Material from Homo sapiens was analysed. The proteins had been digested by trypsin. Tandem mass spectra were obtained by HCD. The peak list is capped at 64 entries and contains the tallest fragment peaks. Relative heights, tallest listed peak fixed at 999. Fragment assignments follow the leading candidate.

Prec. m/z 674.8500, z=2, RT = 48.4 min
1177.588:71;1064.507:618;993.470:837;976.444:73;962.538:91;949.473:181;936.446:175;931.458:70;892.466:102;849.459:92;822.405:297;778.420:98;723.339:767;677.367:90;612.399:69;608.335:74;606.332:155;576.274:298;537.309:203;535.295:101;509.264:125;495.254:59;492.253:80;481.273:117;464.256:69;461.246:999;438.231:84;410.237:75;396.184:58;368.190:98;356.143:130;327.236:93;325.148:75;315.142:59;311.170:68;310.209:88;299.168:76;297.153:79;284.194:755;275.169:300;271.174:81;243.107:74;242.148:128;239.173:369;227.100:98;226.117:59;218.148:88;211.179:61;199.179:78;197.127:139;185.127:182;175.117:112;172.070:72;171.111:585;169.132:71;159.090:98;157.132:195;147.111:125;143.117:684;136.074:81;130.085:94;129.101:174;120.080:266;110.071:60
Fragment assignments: 461.246 = y4+, 993.470 = y9+, 723.339 = y6+, 284.194 = b3+, 143.117 = a2+, 1064.507 = y10+, 171.111 = b2+, 275.169 = y3+, 576.274 = y5+, 822.405 = y7+, 120.080 = immonium F, 157.132 = internal LA-CO, 185.127 = internal LA, 936.446 = y8+, 129.101 = y1-H2O+, 242.148 = internal LAG, 147.111 = y1+, 509.264 = b6-NH3+, 159.090 = immonium W, 130.085 = y1-NH3+, 218.148 = y2+, 608.335 = b7-NH3+, 243.107 = internal AGN, 976.444 = y9-NH3+, 172.070 = internal GN, 1177.588 = y11+, 315.142 = internal WGA
Putative IDs:
1. GLLAGNVFDWGAK via the M+1 peak [0.90]
PTMs: none | Chemical formula: C63H94N16O17 | Explained intensity: 69% | Backbone bonds with an ion: 11 of 12 | Neutral mass: 1347.685 Da (M+1 peak) | Residues whose order the peaks leave open: G1-L2